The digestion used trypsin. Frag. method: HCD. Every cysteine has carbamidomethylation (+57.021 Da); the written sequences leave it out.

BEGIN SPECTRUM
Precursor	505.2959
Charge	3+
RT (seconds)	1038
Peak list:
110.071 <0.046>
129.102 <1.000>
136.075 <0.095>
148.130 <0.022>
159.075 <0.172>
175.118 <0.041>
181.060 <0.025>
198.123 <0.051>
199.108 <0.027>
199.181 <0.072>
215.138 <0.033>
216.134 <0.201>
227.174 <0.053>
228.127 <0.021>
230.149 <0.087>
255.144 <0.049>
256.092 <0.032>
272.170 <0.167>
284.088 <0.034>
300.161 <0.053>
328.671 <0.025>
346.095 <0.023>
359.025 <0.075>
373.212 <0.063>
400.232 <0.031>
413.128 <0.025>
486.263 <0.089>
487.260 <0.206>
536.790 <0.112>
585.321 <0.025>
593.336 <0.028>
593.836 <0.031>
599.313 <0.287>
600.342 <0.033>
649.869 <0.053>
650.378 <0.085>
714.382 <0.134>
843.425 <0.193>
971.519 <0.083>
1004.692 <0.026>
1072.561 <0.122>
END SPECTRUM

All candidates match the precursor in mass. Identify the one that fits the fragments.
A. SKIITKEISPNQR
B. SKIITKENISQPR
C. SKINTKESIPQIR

The peptide is SKIITKENISQPR (B). Matched ions (b and y): 10 for A, 14 for B and 4 for C.

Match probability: 99%
Identified fragments:
- y1, 175.118
- b2-H2O, 198.123
- b2-NH3, 199.108
- int(II-CO), 199.181
- int(IT), 215.138
- b2, 216.134
- int(II), 227.174
- int(TK), 230.149
- y2-NH3, 255.144
- y2, 272.170
- y3, 400.232
- y8 2+, 486.263
- y4, 487.260
- y9 2+, 536.790
- y10 2+, 593.336
- y10 2+ isotope, 593.836
- y5, 600.342
- y11 2+, 649.869
- y6, 714.382
- y7, 843.425
- y8, 971.519
- y9, 1072.561